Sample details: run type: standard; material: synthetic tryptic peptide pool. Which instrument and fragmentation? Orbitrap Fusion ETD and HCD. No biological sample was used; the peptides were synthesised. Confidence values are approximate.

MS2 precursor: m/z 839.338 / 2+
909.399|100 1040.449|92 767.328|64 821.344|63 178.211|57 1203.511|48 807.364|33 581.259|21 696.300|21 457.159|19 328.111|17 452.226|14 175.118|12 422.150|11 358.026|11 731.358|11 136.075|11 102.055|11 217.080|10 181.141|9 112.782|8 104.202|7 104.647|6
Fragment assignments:
* 175.118 = y1 +R
* 452.226 = y3 +YN
* 581.259 = y4 +E
* 696.300 = y5 +D
* 767.328 = y6 +A
* 909.399 = y8 +AA
* 1040.449 = y9 +M
* 1203.511 = y10 +Y
* 217.080 = b2 +ES
* 821.344 = y7-NH3
* 328.111 = b3-H2O
* 457.159 = b4-H2O
* 102.055 = a1
* 422.150 = int(EEY)
* 136.075 = Y immonium
Ranked matches:
1. ESEEYMAAADEYNR - 99%
PTMs: none | Formula: C69H100N18O29S | Matched intensity: 78% | Cleavages seen: 9 of 13 | Observed mass: 1676.661 Da | Cleavage: one end was not made by the enzyme | Residues whose order the peaks leave open: E1-S2, Y12-N13